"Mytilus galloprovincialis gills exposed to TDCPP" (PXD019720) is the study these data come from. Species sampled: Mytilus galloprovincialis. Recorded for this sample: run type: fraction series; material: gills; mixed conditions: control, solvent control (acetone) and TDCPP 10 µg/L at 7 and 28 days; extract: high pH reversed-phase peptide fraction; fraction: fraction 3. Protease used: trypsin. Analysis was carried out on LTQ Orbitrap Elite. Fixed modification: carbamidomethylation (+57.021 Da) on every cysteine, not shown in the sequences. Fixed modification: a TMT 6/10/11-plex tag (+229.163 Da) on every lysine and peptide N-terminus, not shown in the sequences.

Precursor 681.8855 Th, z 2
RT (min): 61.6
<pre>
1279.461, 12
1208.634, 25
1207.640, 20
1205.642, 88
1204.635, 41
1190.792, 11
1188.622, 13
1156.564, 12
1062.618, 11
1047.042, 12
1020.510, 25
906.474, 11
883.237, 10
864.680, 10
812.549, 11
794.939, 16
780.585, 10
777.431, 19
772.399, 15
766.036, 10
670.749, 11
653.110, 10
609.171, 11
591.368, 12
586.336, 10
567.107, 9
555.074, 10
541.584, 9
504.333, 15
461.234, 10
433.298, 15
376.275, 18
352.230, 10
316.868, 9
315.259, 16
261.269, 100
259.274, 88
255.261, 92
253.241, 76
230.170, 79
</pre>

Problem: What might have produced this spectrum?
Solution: INEGESAGK [99%]

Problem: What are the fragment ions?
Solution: 230.170 = intact tag, 1020.510 = y8, 777.431 = y6, 376.275 = y1, 315.259 = a1, 504.333 = y3, 772.399 = b5, 433.298 = y2, 591.368 = y4, 906.474 = y7, 586.336 = b3